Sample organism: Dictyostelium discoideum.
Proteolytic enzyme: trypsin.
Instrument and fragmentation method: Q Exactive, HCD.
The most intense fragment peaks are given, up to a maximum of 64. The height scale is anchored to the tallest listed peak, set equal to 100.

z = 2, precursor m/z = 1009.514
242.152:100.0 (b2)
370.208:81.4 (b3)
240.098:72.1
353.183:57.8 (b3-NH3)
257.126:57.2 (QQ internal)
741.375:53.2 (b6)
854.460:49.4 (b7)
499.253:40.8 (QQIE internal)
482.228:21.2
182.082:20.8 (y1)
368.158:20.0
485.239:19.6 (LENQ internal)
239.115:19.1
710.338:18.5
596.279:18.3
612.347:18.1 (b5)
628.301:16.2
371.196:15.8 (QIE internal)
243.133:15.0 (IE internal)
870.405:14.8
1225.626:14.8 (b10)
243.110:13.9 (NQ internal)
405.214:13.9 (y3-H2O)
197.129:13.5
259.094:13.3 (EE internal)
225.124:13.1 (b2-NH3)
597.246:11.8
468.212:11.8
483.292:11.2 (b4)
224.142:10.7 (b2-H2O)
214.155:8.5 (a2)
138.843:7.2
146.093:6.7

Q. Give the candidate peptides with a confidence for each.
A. IQQIEELENQLEQQLY, 99%

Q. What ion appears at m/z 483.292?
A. The m/z 483.292 peak is b4, meaning the first 4 residues (IQQI), charge 1+.

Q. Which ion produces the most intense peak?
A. m/z 242.152 corresponds to b2, i.e. the first 2 residues (IQ), charge 1+.

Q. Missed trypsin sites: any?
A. Zero missed sites.